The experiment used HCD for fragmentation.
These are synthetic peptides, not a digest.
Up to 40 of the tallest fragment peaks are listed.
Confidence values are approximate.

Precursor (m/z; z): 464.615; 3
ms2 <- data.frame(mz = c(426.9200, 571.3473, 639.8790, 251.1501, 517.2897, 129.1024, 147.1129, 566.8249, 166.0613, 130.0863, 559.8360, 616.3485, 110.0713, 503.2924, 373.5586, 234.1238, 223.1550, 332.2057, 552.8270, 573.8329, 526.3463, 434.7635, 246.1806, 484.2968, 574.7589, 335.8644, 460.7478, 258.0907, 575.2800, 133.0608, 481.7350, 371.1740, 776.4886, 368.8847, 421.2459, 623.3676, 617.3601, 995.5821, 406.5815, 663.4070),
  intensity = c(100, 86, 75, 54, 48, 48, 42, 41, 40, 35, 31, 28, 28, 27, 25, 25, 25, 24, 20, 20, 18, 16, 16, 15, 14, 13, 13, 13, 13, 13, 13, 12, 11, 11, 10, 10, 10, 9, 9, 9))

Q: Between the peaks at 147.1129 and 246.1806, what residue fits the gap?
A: The separation is 99.0677, consistent with valine (V) at residue mass 99.0684.

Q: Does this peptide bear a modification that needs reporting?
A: Yes, carbamidomethylation on C8.

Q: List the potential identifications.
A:
  IHIRQKPC(+57.02)IVK [secure]

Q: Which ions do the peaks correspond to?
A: y_1 = 147.11 | y_2 = 246.18 | y_5 = 616.35 | y_9 2+ = 571.35 | y_10 2+ = 639.88 | y_10 3+ = 426.92 | b_2 = 251.15 | b_6 = 776.49 | b_8 2+ = 517.29 | b_9 2+ = 573.83 | b_10 2+ = 623.37 | y_1-H2O = 129.10 | y_1-NH3 = 130.09 | a_2 = 223.16 | internal PC(+57.02) = 258.09 | internal PC(+57.02)I = 371.17 | internal IRQK = 526.35 | imm. H = 110.07